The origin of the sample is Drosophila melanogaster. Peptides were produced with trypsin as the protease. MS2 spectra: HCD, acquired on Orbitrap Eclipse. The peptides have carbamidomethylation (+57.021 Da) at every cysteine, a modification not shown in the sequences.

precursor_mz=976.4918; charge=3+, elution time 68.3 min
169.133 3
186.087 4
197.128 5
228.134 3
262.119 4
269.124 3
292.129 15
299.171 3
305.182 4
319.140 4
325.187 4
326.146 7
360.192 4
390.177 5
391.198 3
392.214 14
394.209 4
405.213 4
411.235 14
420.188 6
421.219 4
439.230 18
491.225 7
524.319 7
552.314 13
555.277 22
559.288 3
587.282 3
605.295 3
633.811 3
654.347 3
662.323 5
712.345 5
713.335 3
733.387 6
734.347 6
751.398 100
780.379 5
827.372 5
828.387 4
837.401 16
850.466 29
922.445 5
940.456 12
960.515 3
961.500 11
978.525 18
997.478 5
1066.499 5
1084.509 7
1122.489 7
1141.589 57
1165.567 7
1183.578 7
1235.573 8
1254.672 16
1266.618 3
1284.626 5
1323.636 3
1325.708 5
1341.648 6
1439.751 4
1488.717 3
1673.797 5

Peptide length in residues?
It contains 29 residues.

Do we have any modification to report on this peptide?
Yes: deamidation on N9.

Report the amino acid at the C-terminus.
Lysine (K)

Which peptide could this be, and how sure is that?
GGPGGIICN[Deamidated]IGSVTGFNAIYQVPVYSGTK
Chance of being right: 99%
Also possible: none found

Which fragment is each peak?
internal VP-CO: 169.13
internal NA: 186.09
internal VP: 197.13
internal QV: 228.13
internal FN: 262.12
b4: 269.12
internal YQ: 292.13
internal NAI: 299.17
y3: 305.18
internal GFN: 319.14
internal QVP: 325.19
b5: 326.15
internal PVY: 360.19
internal GFNA: 390.18
internal YQV: 391.20
y4: 392.21
internal IYQ: 405.21
a6: 411.24
internal TGFN: 420.19
b6-H2O: 421.22
b6: 439.23
a7: 524.32
b7: 552.31
y5: 555.28
internal PVYSGT: 605.30
y6: 654.35
b8: 712.35
y7-H2O: 733.39
y7: 751.40
b9: 827.37
y8: 850.47
b10-H2O: 922.45
b10: 940.46
y9-H2O: 960.52
y9-NH3: 961.50
y9: 978.53
b11: 997.48
b12-H2O: 1066.50
b12: 1084.51
y10: 1141.59
b13-H2O: 1165.57
b13: 1183.58
y11: 1254.67
b14-H2O: 1266.62
b14: 1284.63
b15-H2O: 1323.64
y12: 1325.71
b15: 1341.65
y13: 1439.75
b16: 1488.72
b18: 1673.80